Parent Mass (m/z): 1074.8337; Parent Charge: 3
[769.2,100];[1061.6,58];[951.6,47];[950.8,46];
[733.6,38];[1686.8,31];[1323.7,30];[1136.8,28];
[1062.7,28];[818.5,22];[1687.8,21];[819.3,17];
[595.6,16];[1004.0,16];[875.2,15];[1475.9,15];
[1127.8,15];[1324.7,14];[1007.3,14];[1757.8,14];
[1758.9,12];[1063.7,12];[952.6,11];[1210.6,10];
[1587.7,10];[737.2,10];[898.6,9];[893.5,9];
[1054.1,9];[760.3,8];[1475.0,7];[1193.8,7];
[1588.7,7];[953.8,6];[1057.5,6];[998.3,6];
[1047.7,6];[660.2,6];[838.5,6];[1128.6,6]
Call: DVMQNHLLQMLC(triox)LVAM(ox)EKPASTNSDDVR, uncertain
Neutral mass: 3221.479 Da
Fragment annotation: 595.6 (y11(2+)), 660.2 (y12(2+)), 733.6 (y13(2+)), 769.2 (y14(2+)), 818.5 (y15(2+)), 838.5 (b7), 875.2 (y16(2+)), 893.5 (y8), 950.8 (y17(2+)), 951.6 (b8), 952.6 (b8 isotope), 1007.3 (y18(2+)), 1061.6 (y10), 1062.7 (y10 isotope), 1136.8 (y20(2+)), 1210.6 (b10), 1323.7 (b11), 1324.7 (b11 isotope), 1587.7 (b13), 1588.7 (b13 isotope), 1686.8 (b14), 1687.8 (b14 isotope), 1757.8 (b15), 1758.9 (b15 isotope)

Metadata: Species: Homo sapiens. Recorded for this sample: strain: HEK293T; material: Flag-immunopurified G6PD from cells; genotype: G6PD site-specific acetyl-lysine K408; extract: in-gel trypsin digest of G6PD band. The protease used was trypsin. MS/MS on LTQ Orbitrap, fragmentation by CID. MS2 resolution: low (0.5 m/z tolerance).